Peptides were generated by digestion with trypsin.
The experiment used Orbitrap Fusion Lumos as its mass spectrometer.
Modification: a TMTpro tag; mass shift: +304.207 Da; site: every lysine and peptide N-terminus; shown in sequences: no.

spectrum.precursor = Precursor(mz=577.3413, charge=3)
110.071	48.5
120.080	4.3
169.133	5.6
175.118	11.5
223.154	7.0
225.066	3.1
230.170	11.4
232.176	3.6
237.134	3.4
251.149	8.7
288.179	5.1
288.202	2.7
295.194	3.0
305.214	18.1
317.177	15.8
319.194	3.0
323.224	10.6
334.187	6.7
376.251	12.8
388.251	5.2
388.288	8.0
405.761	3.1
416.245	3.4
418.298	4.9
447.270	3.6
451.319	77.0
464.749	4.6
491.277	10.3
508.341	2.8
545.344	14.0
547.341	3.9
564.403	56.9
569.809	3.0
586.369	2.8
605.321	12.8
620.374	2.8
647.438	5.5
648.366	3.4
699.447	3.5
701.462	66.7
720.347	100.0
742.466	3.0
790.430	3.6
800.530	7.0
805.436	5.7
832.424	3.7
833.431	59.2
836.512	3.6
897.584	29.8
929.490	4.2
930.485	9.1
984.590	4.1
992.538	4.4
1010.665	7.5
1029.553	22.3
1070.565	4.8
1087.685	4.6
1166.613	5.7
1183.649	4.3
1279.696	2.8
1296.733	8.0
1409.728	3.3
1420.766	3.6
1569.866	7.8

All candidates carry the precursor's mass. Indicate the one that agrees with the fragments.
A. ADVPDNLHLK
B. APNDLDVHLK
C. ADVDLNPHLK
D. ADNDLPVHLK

Candidate D: ADNDLPVHLK.

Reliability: 99%
Identified fragments: 110.071: imm(H), 223.154: internal HL-CO, 237.134: internal VH, 251.149: internal HL, 305.214: whole tag, 334.187: internal PVH, 376.251: b1+, 447.270: internal LPVH, 451.319: y1+, 491.277: b2+, 564.403: y2+, 605.321: b3+, 620.374: y8++, 701.462: y3+, 720.347: b4+, 800.530: y4+, 805.436: a5+, 833.431: b5+, 897.584: y5+, 930.485: b6+, 1010.665: y6+, 1029.553: b7+, 1166.613: b8+, 1279.696: b9+